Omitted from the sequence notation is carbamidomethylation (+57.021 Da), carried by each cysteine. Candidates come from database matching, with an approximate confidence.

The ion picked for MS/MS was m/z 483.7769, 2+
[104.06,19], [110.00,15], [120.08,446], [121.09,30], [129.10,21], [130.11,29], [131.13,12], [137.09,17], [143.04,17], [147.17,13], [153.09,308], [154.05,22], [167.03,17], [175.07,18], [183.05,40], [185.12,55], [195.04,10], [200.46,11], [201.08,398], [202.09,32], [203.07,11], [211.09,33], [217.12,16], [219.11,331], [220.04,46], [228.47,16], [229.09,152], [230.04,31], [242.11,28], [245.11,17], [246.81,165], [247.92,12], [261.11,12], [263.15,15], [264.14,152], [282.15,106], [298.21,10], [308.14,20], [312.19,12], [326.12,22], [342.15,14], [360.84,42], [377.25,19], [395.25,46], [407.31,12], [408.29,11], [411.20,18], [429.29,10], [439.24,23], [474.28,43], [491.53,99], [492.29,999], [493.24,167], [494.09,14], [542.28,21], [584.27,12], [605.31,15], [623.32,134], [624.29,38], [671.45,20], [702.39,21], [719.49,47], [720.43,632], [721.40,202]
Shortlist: {"VFPMPLPR(+10.01)": 0.99}
Theoretical neutral mass: 965.5396 Da | Matched intensity: 70% | Backbone bonds with an ion: 6 of 7 | Protein: Condensin complex subunit 2 (NCAPH, Q15003)
Identified fragments:
imm F 120.08
y1 185.12
a2 219.11
b2-H2O 229.09
y4(2+) 246.81
y2-H2O 264.14
y2 282.15
b3-H2O 326.12
y6(2+) 360.84
y3 395.25
y4-H2O 474.28
y4 492.29
y4 M+1 493.24
y5 623.32
y5 M+1 624.29
y6-H2O 702.39
y6 720.43
y6 M+1 721.40

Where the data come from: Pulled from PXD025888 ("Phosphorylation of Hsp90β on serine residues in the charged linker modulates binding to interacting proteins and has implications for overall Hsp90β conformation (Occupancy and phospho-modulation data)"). Taxonomy: Homo sapiens. The data come from Orbitrap Fusion. MS2 resolution: low (0.5 m/z tolerance).